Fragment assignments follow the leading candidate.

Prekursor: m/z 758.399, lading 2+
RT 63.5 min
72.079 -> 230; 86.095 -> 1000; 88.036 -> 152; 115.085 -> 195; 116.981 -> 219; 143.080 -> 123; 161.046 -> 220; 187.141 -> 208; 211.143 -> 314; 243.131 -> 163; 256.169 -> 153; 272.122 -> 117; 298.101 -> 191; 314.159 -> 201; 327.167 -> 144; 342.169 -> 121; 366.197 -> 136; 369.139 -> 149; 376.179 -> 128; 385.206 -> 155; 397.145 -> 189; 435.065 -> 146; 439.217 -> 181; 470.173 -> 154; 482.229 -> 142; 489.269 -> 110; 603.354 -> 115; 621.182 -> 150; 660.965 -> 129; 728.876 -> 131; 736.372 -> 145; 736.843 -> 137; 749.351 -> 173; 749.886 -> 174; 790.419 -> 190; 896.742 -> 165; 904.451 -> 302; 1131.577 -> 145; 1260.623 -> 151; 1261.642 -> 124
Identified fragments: {"y3 +NDK": 376.179, "y4 +L": 489.269, "y7 +GML": 790.419, "y8 +N": 904.451, "y10 +NL": 1131.577, "y11 +E": 1260.623, "b2 +AA": 143.080, "b3 +I": 256.169, "b4 +E": 385.206, "b5-NH3": 482.229, "a2": 115.085, "precursor-NH3++": 749.886, "L/I immonium": 86.095}
Sequence: AAIENLNGMLLNDK, 99%
Mods: none; Monoisotopic mass: 1514.7763 Da; Explained intensity: 40%; Bond coverage: 7 of 13; Protein match: Polyadenylate-binding protein (L484_007218, W9QTQ3); Location: 172-185; Order not fixed by the main ion series: N5-L6, G8-L10, N12-K14

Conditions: In terms of species, the sample is from Morus alba. Sample conditions: material: suspension culture cells; extract: total protein, phenol extraction, tryptic digest; time: 72 h. The proteins had been digested by trypsin. Instrument and fragmentation method: 6550 iFunnel Q-TOF LC/MS, CID.